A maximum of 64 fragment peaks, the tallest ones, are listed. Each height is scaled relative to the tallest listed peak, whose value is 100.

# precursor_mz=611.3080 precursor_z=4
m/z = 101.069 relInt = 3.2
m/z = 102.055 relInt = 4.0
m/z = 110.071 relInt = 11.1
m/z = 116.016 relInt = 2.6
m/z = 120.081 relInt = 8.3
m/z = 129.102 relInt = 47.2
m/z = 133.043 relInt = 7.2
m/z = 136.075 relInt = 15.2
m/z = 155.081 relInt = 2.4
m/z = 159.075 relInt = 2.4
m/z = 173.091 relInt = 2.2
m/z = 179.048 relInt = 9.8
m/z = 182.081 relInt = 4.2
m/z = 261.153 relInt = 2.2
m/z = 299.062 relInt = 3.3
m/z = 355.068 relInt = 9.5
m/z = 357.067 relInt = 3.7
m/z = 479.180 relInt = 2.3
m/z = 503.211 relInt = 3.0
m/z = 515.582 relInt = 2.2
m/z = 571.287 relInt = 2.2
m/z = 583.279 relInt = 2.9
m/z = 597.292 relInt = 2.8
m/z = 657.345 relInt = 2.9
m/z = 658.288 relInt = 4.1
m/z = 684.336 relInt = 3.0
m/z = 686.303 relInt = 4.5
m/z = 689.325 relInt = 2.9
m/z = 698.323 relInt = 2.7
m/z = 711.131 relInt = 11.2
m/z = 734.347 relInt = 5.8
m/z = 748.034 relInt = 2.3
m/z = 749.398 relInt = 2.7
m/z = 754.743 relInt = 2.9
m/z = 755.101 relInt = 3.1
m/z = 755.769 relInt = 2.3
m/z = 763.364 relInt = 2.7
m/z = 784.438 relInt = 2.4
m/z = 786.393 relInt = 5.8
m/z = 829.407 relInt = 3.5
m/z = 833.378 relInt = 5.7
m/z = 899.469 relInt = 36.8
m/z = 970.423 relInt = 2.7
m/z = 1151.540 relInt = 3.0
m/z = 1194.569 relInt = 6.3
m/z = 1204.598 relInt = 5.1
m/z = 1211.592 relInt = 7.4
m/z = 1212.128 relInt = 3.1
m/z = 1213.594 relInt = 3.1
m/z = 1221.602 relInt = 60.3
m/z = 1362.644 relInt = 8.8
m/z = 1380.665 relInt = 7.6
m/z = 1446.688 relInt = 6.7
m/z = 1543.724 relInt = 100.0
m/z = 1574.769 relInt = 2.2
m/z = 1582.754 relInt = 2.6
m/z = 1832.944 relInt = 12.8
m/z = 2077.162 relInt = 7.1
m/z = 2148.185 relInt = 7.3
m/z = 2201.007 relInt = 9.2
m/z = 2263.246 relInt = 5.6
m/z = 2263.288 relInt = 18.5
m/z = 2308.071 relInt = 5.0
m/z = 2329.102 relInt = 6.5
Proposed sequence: LKNHKYDPGQKYHFGKFGDY, probability 0.90
Explained intensity: 52% | Protein: Gastricsin (Pgc, Q9D7R7) | Taxon: Mus musculus | Order taken from the database: N3-Y6, G9-Y12, G15-D19
Interpreted peaks:
* 182.081 = y1
* 686.303 = y6
* 833.378 = y7
* 970.423 = y8
* 1446.688 = y12
* 1543.724 = y13
* 2201.007 = y18
* 734.347 = y18(3+)
* 2329.102 = y19
* 784.438 = b6
* 899.469 = b7
* 763.364 = y13-H2O(2+)
* 1221.602 = p(2+)
* 155.081 = int(PG)
* 101.069 = imm. Q
* 110.071 = imm. H
* 120.081 = imm. F
* 136.075 = imm. Y

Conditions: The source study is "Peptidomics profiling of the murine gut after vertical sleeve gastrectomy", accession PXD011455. Derived from Mus musculus. The study asks whether raised plasma GLP-1 and PYY after bariatric surgery come from changes in gut hormone production. Peptides were profiled in stomach, intestinal regions and pancreas of mice after vertical sleeve gastrectomy or sham surgery. Recorded for this sample: extract: 80% acetonitrile supernatant, HLB solid phase extraction, reduced and alkylated peptides. The samples were not digested with a protease. Measurements were performed with Q Exactive as the instrument.